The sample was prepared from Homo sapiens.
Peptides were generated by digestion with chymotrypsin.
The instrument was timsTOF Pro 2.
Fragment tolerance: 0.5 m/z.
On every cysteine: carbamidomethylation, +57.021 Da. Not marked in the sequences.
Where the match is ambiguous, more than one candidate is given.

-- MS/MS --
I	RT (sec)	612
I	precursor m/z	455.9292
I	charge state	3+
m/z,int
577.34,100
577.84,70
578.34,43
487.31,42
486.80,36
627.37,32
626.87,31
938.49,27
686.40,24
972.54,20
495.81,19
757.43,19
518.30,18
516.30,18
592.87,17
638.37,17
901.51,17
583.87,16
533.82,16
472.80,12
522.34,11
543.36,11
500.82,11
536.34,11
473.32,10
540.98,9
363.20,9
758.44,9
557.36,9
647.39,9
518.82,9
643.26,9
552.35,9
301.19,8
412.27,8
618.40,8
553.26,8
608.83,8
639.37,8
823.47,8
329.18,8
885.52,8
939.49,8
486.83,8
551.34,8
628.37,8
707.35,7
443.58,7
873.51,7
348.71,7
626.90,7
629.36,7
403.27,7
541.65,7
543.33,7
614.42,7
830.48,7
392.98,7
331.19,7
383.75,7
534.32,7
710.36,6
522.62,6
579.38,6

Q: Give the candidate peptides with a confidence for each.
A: {"LVSKDGKSKGIAY": 0.99}

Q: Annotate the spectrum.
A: y11²⁺ = 577.34; y12²⁺ = 626.87; y9 = 938.49; b12²⁺ = 592.87; y6 = 638.37; y10²⁺ = 533.82; b5 = 543.36; b10²⁺ = 500.82; b11²⁺ = 557.36; y8²⁺ = 412.27; y6 iso1 = 639.37; y8 = 823.47; y9 iso1 = 939.49; y5 = 551.34; y8-H2O²⁺ = 403.27; y7²⁺ = 383.75; b7-H2O = 710.36

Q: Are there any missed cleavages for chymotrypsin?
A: 1 left uncut: after L1.

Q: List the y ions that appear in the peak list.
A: y5, y6, y7, y8, y9, y10, y11 and y12.